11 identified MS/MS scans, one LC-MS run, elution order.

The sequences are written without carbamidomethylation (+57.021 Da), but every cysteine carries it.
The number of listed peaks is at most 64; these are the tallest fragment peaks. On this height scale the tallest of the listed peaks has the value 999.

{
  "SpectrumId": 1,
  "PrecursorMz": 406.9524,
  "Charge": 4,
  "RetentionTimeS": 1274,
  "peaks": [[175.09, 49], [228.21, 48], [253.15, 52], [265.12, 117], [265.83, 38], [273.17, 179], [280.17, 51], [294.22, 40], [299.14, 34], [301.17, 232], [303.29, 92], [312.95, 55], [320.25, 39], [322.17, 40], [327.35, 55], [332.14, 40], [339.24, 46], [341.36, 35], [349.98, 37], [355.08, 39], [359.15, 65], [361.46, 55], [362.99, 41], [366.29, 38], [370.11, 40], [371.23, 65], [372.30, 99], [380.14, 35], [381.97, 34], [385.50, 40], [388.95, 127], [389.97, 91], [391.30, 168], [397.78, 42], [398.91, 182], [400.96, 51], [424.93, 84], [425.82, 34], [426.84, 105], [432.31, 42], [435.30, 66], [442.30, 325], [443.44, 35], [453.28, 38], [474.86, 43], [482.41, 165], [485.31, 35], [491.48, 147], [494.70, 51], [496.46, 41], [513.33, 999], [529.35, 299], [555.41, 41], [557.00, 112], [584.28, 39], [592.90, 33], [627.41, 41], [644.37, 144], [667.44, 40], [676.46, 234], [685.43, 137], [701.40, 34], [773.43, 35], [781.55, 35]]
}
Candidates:
* RAVDAMEAHDPEKR, confident, 99%
Modifications: none
Molecular formula: C66H109N23O23S
Intensity explained: 53%
Neutral mass: 1623.780 Da
Explained peaks: {"b5": 513.33, "b4": 442.30, "y4": 529.35, "b11+++": 398.91, "y6++": 391.30, "b9-H2O++ or y8-H2O++": 482.41, "y8++ or b9++": 491.48, "y5 or b6": 644.37, "y4++": 265.12, "y9++": 557.00, "y7++": 426.84, "y2": 303.29, "b3": 327.35, "y1": 175.09, "b2": 228.21, "y3": 432.31, "b7": 773.43, "b4 M+1": 443.44}

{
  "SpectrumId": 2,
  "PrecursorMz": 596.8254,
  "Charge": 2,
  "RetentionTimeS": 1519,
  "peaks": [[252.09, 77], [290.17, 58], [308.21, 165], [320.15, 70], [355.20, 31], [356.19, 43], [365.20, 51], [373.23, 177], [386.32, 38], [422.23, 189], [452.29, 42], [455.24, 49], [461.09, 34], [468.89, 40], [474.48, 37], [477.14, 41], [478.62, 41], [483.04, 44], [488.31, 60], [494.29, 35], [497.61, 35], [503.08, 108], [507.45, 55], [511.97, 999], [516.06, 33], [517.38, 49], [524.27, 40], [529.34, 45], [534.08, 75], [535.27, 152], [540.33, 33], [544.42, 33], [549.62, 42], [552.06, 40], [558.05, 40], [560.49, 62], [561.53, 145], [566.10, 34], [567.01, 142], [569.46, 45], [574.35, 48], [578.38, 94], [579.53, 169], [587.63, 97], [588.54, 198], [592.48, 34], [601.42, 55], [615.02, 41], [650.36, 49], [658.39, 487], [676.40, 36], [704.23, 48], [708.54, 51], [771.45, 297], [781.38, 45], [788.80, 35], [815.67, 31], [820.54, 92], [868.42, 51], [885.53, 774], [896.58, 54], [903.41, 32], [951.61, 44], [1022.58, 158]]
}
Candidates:
* AVHNIGLDTPR, confident, 99%
Modifications: none
Molecular formula: C51H85N17O16
Intensity explained: 63%
Neutral mass: 1191.636 Da
Explained peaks: {"y9++": 511.97, "y8": 885.53, "y6": 658.39, "y7": 771.45, "b4": 422.23, "y3": 373.23, "b3": 308.21, "y9": 1022.58, "b5": 535.27, "y10++": 561.53, "precursor-H2O++": 587.63, "b8": 820.54, "y4": 488.31, "b3-H2O": 290.17, "y5": 601.42, "b5-H2O": 517.38, "b6-H2O": 574.35, "y3-NH3": 356.19, "b6": 592.48, "y3-H2O": 355.20}

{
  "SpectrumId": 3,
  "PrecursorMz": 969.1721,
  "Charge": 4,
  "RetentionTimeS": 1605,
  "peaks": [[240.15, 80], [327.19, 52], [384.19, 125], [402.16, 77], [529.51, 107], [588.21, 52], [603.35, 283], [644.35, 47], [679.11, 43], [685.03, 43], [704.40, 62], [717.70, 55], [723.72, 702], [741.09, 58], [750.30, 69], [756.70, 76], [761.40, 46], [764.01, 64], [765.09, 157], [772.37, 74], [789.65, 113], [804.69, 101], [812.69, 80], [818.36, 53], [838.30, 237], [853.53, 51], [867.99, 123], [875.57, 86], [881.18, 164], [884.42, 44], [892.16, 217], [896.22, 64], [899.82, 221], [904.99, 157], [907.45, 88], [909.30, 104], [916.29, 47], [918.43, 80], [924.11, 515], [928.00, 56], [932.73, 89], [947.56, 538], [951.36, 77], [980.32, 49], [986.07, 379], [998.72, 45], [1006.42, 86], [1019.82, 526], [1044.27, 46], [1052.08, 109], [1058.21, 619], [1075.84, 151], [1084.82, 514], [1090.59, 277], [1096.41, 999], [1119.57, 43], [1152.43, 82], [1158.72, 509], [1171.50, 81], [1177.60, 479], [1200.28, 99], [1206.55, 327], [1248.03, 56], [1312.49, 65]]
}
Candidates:
* [Acetyl]-SQSGWDDTDAGAETGADGPAEREPSGTEERQPEATAR, confident, 99%
Modifications: acetylation on the N-terminus
Molecular formula: C155H237N49O68
Intensity explained: 65%
Neutral mass: 3872.659 Da
Explained peaks: {"y32+++": 1096.41, "y20+++": 723.72, "y31+++": 1058.21, "y28+++": 947.56, "y30+++": 1019.82, "y27+++": 924.11, "y20++": 1084.82, "y22++": 1177.60, "y29+++": 986.07, "y23++ or y35+++": 1206.55, "y24+++": 838.30, "y25+++": 881.18, "y14++": 765.09, "y26+++": 904.99, "b4-H2O": 384.19, "y9++": 529.51, "y23+++": 804.69, "y16++": 907.45, "a9": 1006.42, "b2-H2O": 240.15, "b4": 402.16, "y7": 772.37, "b7": 818.36, "b5": 588.21, "b3-H2O": 327.19, "y6": 644.35}

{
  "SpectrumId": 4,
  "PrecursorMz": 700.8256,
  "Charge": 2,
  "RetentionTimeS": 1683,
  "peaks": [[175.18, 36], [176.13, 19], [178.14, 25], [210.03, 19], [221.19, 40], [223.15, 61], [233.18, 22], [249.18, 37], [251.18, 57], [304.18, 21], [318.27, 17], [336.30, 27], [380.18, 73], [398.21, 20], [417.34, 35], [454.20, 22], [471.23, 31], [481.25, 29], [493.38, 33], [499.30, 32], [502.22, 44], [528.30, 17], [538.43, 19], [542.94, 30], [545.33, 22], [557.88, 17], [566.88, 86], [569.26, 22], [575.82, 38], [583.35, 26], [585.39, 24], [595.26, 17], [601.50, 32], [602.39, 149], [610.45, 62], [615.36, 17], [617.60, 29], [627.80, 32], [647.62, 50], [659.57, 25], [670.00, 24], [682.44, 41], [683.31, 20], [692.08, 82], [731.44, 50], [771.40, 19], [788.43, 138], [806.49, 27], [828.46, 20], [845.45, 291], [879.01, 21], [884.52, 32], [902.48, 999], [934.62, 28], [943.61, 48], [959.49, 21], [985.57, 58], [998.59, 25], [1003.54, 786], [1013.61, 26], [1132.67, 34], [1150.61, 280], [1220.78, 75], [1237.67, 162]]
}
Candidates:
* YSFTGGGEGQLER, confident, 99%
Modifications: none
Molecular formula: C60H89N17O22
Intensity explained: 77%
Neutral mass: 1399.637 Da
Explained peaks: {"y9": 902.48, "y10": 1003.54, "y8": 845.45, "y11": 1150.61, "y12": 1237.67, "y5": 602.39, "y7": 788.43, "y11-H2O++": 566.88, "precursor-H2O++": 692.08, "b3-H2O": 380.18, "a2": 223.15, "y10-H2O": 985.57, "b2": 251.18, "y6": 731.44, "y11++": 575.82, "y1": 175.18, "y3": 417.34, "y11-H2O": 1132.67, "b4": 499.30, "y9-H2O": 884.52, "a4": 471.23, "b4-H2O": 481.25, "y4": 545.33, "b2-H2O": 233.18, "y2": 304.18, "b3": 398.21, "b6-H2O": 595.26}

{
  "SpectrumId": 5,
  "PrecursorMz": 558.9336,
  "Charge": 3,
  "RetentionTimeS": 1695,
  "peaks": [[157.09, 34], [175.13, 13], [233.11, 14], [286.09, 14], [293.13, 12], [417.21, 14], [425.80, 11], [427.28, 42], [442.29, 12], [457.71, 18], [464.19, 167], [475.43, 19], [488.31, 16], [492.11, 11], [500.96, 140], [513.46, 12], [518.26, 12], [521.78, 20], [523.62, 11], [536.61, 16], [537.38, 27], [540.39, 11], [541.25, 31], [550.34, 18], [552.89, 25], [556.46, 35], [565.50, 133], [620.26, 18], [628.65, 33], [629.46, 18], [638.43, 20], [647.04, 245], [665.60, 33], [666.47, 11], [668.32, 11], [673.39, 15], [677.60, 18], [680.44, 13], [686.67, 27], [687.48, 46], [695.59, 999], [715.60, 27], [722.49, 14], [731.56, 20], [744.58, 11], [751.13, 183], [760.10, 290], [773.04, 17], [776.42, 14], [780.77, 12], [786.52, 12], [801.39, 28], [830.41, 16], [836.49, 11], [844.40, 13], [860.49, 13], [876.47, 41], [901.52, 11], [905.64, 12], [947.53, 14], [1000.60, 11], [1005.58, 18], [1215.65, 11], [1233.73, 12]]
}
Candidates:
* GVEPYEFNTYGSRR, confident, 99%
Modifications: none
Molecular formula: C74H107N21O24
Intensity explained: 70%
Neutral mass: 1673.779 Da
Explained peaks: {"y11++": 695.59, "y12++": 760.10, "y10++": 647.04, "b13++ or y12-H2O++": 751.13, "y11+++": 464.19, "y8++": 500.96, "y9++": 565.50, "y7++": 427.28, "y9-H2O++": 556.46, "y5": 638.43}

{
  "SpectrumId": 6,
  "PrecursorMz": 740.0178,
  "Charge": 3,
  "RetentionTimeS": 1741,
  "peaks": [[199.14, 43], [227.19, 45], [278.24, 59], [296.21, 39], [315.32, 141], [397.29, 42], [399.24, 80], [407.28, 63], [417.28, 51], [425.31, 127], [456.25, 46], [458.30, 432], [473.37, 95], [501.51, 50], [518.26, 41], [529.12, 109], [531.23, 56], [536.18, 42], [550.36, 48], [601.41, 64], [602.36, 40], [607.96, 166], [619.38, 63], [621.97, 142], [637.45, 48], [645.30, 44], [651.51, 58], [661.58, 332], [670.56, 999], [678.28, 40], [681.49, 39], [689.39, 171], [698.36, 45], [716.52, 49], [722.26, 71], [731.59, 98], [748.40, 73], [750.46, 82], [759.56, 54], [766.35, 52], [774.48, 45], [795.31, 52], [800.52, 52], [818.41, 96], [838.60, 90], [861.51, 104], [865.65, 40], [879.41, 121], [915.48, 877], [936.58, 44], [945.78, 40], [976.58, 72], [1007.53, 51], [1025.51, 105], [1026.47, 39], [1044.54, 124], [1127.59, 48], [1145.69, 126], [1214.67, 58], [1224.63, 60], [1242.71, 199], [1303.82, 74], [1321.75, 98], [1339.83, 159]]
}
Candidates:
* ISESLGYEPPTEPESESAPAK, confident, 99%
Modifications: none
Molecular formula: C96H148N22O38
Intensity explained: 66%
Neutral mass: 2217.032 Da
Explained peaks: {"y13++": 670.56, "y9": 915.48, "y9++": 458.30, "y13-H2O++": 661.58, "y12": 1242.71, "y7": 689.39, "y13": 1339.83, "y12++": 621.97, "y3": 315.32, "y11": 1145.69, "y10": 1044.54, "b8": 879.41, "b8-H2O": 861.51, "y13-H2O": 1321.75, "y8": 818.41, "y5": 473.37, "b7": 750.46, "b4-H2O": 399.24, "b12": 1303.82, "b9": 976.58, "y12-H2O": 1224.63, "b4": 417.28, "y11-H2O": 1127.59}

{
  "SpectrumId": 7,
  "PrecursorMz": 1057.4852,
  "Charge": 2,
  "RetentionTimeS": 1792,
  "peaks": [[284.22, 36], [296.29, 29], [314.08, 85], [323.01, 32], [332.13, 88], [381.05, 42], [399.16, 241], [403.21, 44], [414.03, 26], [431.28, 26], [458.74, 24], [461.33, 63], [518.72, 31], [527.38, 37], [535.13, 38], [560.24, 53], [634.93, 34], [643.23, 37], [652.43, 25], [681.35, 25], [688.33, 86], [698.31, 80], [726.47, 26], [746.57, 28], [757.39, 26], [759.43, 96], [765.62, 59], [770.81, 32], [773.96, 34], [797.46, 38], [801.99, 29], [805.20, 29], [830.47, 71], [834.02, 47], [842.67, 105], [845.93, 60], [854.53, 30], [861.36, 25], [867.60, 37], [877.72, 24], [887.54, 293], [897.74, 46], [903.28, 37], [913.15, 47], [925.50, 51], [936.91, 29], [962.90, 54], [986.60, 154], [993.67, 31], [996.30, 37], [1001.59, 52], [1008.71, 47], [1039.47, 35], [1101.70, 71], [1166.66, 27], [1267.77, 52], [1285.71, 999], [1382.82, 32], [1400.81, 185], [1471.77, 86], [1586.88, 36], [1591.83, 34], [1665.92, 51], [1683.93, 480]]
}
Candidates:
* [Acetyl]-SSDVPDADPSDVGAAQVTNAR, confident, 99%
Modifications: acetylation on the N-terminus
Molecular formula: C85H136N26O37
Intensity explained: 65%
Neutral mass: 2112.956 Da
Explained peaks: {"y13": 1285.71, "y17": 1683.93, "y9": 887.54, "y14": 1400.81, "y10": 986.60, "y17++": 842.67, "y7": 759.43, "b3": 332.13, "y6": 688.33, "y15": 1471.77, "b3-H2O": 314.08, "y11": 1101.70, "y8": 830.47, "y4": 461.33, "y5": 560.24, "y13-H2O": 1267.77, "y17-H2O": 1665.92, "a4": 403.21, "b6": 643.23, "y16": 1586.88, "y14-H2O": 1382.82, "b4": 431.28}

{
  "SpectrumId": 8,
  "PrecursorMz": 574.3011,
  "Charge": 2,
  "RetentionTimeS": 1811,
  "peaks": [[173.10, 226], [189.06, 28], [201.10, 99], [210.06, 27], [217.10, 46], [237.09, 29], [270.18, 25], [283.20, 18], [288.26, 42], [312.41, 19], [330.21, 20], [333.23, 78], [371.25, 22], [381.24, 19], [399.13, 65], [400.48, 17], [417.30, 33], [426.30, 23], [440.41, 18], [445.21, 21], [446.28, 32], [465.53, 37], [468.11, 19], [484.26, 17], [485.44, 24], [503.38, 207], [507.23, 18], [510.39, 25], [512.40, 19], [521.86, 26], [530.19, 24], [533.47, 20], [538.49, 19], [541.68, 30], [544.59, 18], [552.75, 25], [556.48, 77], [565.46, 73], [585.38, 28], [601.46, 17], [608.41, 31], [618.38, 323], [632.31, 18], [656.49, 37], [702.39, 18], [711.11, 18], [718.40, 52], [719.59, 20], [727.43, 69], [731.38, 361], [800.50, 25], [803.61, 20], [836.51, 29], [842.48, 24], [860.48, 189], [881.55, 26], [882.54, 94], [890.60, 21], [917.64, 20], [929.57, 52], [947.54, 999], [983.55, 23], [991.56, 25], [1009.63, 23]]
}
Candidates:
* SLSELDGIGTR, confident, 99%
Modifications: none
Molecular formula: C47H82N14O19
Intensity explained: 67%
Neutral mass: 1146.588 Da
Explained peaks: {"y9": 947.54, "y7": 731.38, "y6": 618.38, "a2": 173.10, "y5": 503.38, "y8": 860.48, "b2": 201.10, "y3": 333.23, "precursor-H2O++": 565.46, "y9-H2O": 929.57, "b3": 288.26, "b4": 417.30, "y4": 446.28, "b3-H2O": 270.18, "y8-H2O": 842.48, "b7": 702.39}

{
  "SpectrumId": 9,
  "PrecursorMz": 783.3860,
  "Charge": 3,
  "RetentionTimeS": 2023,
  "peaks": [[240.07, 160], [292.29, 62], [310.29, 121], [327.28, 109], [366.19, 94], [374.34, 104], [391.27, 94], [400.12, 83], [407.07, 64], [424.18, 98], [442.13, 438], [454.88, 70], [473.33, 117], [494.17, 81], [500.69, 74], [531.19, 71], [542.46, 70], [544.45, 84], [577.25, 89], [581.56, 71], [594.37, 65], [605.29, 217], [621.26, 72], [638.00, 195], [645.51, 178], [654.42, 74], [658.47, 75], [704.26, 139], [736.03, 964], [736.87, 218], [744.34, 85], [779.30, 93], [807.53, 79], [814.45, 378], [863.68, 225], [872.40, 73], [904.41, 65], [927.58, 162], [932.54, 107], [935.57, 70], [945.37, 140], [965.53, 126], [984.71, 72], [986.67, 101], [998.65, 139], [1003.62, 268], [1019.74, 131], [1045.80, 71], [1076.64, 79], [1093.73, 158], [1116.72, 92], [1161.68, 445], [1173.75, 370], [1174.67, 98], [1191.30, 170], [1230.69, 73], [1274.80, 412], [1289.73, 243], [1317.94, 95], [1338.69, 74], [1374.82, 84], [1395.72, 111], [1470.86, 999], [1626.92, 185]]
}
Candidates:
* EQSDYVGVPVTGPFKAEAYKY, confident, 99%
Modifications: none
Molecular formula: C109H158N24O34
Intensity explained: 45%
Neutral mass: 2347.136 Da
Explained peaks: {"y13": 1470.86, "y13++": 736.03, "y11": 1274.80, "y10": 1173.75, "y16++": 863.68, "b5-H2O": 605.29, "y11++": 638.00, "y15": 1626.92, "y17++": 945.37, "y8": 1019.74, "y2": 310.29, "y3": 473.33, "b3-H2O": 327.28, "y10 M+1": 1174.67, "b7": 779.30, "y9": 1116.72, "y6": 744.34, "y4": 544.45, "y2-H2O": 292.29}

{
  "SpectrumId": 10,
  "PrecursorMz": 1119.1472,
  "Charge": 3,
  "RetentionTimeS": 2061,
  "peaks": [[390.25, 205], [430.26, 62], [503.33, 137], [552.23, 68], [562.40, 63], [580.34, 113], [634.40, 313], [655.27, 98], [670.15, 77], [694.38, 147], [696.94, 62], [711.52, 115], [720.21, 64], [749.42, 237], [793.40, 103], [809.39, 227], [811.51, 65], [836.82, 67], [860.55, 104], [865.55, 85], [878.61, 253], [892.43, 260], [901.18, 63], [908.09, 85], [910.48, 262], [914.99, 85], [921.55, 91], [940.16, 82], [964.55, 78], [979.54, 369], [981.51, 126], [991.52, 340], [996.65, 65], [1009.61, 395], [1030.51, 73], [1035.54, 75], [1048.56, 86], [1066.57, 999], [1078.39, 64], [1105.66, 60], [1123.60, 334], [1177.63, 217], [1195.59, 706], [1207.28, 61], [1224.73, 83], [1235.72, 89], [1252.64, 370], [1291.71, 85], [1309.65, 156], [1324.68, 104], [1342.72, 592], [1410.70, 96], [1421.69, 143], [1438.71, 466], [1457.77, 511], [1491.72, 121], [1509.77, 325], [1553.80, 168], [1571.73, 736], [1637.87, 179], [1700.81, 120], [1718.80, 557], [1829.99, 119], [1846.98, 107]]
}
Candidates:
* VVDEHNDTVNEGEAQFNDFESTEDMLGSAR, confident, 99%
Modifications: none
Molecular formula: C138H207N39O57S
Intensity explained: 85%
Neutral mass: 3354.420 Da
Explained peaks: {"y10": 1066.57, "y14": 1571.73, "y11": 1195.59, "y12": 1342.72, "y15": 1718.80, "y13": 1457.77, "b13": 1438.71, "b9": 1009.61, "b11": 1252.64, "y9": 979.54, "b9-H2O": 991.52, "b10": 1123.60, "b14": 1509.77, "y6": 634.40, "b8": 910.48, "b8-H2O": 892.43, "y8": 878.61, "y7": 749.42, "b7": 809.39, "y11-H2O": 1177.63, "y4": 390.25, "b15": 1637.87, "y14-H2O": 1553.80, "b12": 1309.65, "b6": 694.38, "b13-NH3": 1421.69, "y5": 503.33, "a9": 981.51, "b14-H2O": 1491.72, "y15-H2O": 1700.81, "b5": 580.34, "y16": 1846.98, "y12-H2O": 1324.68, "b12++": 655.27, "a13": 1410.70, "y10-H2O": 1048.56, "b12-H2O": 1291.71, "y16-H2O++": 914.99, "a11": 1224.73, "b10-H2O": 1105.66}

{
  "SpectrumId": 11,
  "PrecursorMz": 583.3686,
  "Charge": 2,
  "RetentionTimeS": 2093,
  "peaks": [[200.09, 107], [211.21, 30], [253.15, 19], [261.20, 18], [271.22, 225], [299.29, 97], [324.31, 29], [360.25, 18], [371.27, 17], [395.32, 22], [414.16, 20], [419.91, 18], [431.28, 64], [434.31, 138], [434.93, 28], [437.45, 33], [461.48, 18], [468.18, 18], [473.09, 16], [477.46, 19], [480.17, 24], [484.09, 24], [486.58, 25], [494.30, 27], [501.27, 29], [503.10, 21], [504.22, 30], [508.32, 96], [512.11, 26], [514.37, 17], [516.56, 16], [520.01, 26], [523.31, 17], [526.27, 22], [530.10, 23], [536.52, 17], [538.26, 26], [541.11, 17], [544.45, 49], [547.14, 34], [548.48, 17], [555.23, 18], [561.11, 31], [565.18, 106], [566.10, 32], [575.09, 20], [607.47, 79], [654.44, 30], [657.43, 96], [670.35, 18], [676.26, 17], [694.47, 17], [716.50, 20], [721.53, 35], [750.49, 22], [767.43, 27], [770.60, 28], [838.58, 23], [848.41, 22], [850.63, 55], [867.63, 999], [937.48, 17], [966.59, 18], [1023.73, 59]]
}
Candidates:
* AAGVPLIIAVNK, confident, 99%
Modifications: none
Molecular formula: C54H96N14O14
Intensity explained: 59%
Neutral mass: 1164.723 Da
Explained peaks: {"y8": 867.63, "a4": 271.22, "y8++": 434.31, "b3": 200.09, "b4": 299.29, "y6": 657.43, "y4": 431.28, "y10": 1023.73, "y8-NH3": 850.63, "y5": 544.45, "y7": 770.60, "y3": 360.25, "y2": 261.20}

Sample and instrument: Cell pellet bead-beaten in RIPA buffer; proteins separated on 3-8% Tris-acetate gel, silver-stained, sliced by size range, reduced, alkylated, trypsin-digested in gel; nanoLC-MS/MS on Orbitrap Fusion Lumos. For digestion, trypsin was used. Instrument for these spectra: Orbitrap Fusion Lumos. The fragment scans are low resolution (about ±0.5 m/z).